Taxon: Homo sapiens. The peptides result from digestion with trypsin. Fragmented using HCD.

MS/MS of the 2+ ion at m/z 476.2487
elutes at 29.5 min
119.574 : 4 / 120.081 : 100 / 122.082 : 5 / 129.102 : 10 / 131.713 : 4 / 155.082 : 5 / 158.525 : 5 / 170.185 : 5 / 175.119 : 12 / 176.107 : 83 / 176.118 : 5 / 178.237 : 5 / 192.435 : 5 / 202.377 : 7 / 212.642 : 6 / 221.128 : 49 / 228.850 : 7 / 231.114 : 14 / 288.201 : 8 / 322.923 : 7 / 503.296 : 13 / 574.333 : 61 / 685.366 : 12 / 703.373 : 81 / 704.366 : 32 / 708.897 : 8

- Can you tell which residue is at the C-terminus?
  R, that is, arginine.

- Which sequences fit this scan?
  FTEANTLR [secure]

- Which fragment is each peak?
  175.119	y(1)
288.201	y(2)
503.296	y(4)
574.333	y(5)
703.373	y(6)
685.366	y(6)-H2O
231.114	b(2)-H2O
221.128	a(2)
120.081	F immonium

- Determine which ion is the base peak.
  m/z 120.081 is assigned as F immonium, that is, the immonium ion of phenylalanine.

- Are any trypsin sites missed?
  It has none.

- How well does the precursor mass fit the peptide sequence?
  The deviation from the calculated m/z of 476.2483 is +0.7 ppm.

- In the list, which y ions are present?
  y1, y2, y4, y5 and y6.